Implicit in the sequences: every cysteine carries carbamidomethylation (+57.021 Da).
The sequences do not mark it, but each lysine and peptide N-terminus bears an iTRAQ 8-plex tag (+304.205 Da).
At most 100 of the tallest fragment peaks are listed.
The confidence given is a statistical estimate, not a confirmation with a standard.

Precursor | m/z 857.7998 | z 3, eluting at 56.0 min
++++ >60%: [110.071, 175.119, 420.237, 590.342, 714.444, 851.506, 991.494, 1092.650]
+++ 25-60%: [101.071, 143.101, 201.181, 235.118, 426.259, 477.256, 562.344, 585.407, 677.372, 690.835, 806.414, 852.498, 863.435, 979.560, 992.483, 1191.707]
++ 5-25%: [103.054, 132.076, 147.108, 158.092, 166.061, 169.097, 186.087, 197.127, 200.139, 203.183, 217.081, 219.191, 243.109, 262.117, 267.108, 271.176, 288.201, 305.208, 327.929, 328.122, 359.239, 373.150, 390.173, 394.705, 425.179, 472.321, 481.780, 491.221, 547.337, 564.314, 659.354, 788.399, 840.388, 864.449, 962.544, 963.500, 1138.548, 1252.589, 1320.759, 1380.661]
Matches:
1) DGISEGQFNQVLQHELLAIR	confident, 99%
Modifications: only the fixed ones | Elemental formula: C106[13C]7H183N32[15N]O35 | Theoretical neutral mass: 2570.3760 Da | Error: +0.6 ppm | Bond coverage: 19 of 19 | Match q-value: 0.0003 | Protein match: Argonaute (C9V4A2) | Protein positions: 459-478 | Organism: Ctenopharyngodon idella | Precursor neutral mass: 2570.378 Da | Residues the ladder does not order: none
Labelled peaks: imm. Q 101.071, imm. H 110.071, y1-NH3+ 158.092, y1+ 175.119, int GQ 186.087, int SE 217.081, int NQ 243.109, int FN 262.117, int HE 267.108, y2-NH3+ 271.176, y2+ 288.201, tag ion 305.208, y3+ 359.239, int QFN 390.173, b1+ 420.237, y7++ 426.259, y4+ 472.321, b2+ 477.256, a3+ 562.344, y5+ 585.407, b3+ 590.342, b4-H2O+ 659.354, b4+ 677.372, y6+ 714.444, b5-H2O+ 788.399, b5+ 806.414, y7+ 851.506, b6+ 863.435, y8-NH3+ 962.544, a7+ 963.500, y8+ 979.560, b7+ 991.494, y9+ 1092.650, b8+ 1138.548, y10+ 1191.707, b9+ 1252.589, b10+ 1380.661

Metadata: The digestion used trypsin. The measurements were made on Q Exactive.